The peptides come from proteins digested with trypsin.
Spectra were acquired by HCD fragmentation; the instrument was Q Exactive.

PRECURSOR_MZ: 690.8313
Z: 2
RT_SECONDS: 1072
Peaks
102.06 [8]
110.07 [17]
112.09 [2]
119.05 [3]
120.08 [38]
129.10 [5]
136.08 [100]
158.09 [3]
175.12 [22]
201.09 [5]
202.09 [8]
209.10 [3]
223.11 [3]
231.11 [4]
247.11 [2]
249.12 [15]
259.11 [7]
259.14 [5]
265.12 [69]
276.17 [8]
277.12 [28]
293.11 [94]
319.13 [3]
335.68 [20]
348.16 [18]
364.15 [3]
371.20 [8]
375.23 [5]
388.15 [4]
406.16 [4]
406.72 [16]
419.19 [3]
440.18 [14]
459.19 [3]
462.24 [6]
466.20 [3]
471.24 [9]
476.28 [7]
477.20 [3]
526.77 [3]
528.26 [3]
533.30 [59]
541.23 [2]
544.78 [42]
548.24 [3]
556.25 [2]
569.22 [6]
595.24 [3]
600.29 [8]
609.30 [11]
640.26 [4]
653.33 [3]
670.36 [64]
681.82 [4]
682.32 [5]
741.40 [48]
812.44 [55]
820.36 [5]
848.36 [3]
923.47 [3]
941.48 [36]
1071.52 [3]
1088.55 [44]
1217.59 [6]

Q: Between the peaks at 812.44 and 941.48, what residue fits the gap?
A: A gap of 129.04 fits glutamate (E), residue mass 129.04.

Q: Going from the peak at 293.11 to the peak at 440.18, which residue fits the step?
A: Delta = 147.07; match: phenylalanine (F) (residue mass 147.07).

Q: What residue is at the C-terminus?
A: The residue is arginine (R).

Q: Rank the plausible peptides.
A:
  YEFEAAHGTVTR: 99%

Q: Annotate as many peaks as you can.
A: imm(E) at 102.06; imm(H) at 110.07; imm(R-NH3) at 112.09; imm(F) at 120.08; imm(Y) at 136.08; y1-NH3 at 158.09; y1 at 175.12; int EA at 201.09; int AH at 209.10; int EF-CO at 249.12; int EF-H2O at 259.11; y2-NH3 at 259.14; a2 at 265.12; y2 at 276.17; int EF at 277.12; b2 at 293.11; y6²⁺ at 335.68; int FEA at 348.16; y7²⁺ at 371.20; y3 at 375.23; int EFE-H2O at 388.15; int EFE at 406.16; y8²⁺ at 406.72; int FEAA at 419.19; b3 at 440.18; y9-H2O²⁺ at 462.24; y9²⁺ at 471.24; y4 at 476.28; int EFEA at 477.20; y5 at 533.30; a4 at 541.23; y10²⁺ at 544.78; b4 at 569.22; y11-H2O²⁺ at 600.29; y11²⁺ at 609.30; b5 at 640.26; y6-NH3 at 653.33; y6 at 670.36; prec-H2O²⁺ at 681.82; prec-H2O²⁺ 13C at 682.32; y7 at 741.40; y8 at 812.44; a7 at 820.36; b7 at 848.36; y9-H2O at 923.47; y9 at 941.48; y10-NH3 at 1071.52; y10 at 1088.55; y11 at 1217.59

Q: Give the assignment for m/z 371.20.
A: The ion y7²⁺ gives the peak at m/z 371.20; it corresponds to the last 7 residues (AHGTVTR), charge 2+.